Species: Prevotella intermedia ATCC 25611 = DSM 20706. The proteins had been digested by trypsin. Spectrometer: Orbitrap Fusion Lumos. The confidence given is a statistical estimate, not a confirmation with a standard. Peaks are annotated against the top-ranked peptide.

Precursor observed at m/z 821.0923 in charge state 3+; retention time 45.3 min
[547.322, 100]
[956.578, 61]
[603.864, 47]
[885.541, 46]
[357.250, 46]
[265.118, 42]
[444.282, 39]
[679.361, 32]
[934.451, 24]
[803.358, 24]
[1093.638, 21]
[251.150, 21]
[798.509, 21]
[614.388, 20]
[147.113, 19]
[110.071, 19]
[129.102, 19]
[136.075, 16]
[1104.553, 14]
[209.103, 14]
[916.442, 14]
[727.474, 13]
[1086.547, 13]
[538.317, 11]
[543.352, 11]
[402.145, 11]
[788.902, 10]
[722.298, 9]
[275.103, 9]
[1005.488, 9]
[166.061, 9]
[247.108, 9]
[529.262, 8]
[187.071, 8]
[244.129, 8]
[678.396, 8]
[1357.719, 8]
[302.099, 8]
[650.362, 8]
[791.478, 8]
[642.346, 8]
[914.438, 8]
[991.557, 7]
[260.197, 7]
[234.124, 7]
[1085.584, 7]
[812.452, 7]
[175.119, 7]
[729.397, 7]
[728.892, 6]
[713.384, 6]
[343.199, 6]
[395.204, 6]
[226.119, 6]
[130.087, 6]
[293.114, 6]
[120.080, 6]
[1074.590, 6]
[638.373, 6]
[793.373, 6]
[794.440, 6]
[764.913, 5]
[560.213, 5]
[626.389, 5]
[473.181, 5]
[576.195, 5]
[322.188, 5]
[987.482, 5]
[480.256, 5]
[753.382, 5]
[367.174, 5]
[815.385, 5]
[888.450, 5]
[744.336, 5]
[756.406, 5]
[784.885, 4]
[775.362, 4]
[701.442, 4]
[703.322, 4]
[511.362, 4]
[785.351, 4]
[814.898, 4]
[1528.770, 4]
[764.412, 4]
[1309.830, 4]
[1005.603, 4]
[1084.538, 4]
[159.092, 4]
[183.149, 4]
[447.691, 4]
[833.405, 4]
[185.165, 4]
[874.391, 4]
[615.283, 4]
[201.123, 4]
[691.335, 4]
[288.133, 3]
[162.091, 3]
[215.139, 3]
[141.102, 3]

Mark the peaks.
y1 +K (147.11); y2 +L (260.20); y3 +P (357.25); y4 +S (444.28); y5 +V (543.35); y6 +A (614.39); y7 +L (727.47); y8 +A (798.51); y9 +S (885.54); y10 +A (956.58); y11 +H (1093.64); y11++ (547.32); y12++ +I (603.86); y13 +C[+47.9847] (1357.72); y13++ (679.36); y14++ +V (728.89); y15++ +A (764.41); b2 +EY (293.11); b6 (722.30); b8 +VI (934.45); b9 +A (1005.49); b10 +V (1104.55); y1-H2O (129.10); y1-NH3 (130.09); y11-H2O++ (538.32); b2-H2O (275.10); b5-H2O (576.20); b7-H2O (803.36); b8-H2O (916.44); b9-H2O (987.48); b10-H2O (1086.55); a2 (265.12); int(GE) (187.07); int(HA) (209.10); int(DK) (244.13); int(IH) (251.15); int(GED) (302.10); int(IHA) (322.19); int(DKV) (343.20); int(HASA) (367.17); int(C[+47.9847]IH) (402.15); int(C[+47.9847]IHA) (473.18); immonium H (110.07); immonium Y (136.08); y14++ 13C (729.40); y15++ 13C (764.91)

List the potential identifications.
EYGEDKVIAVC[+47.9847]IHASALAVSPLK
Chance of being right: 0.90

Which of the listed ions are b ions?
b2, b6, b8, b9 and b10.

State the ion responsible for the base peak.
m/z 547.322 is assigned as y11++, that is, the last 11 residues (HASALAVSPLK), charge 2+.

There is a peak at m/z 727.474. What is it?
m/z 727.474 is labelled y7, which refers to the last 7 residues (LAVSPLK), charge 1+.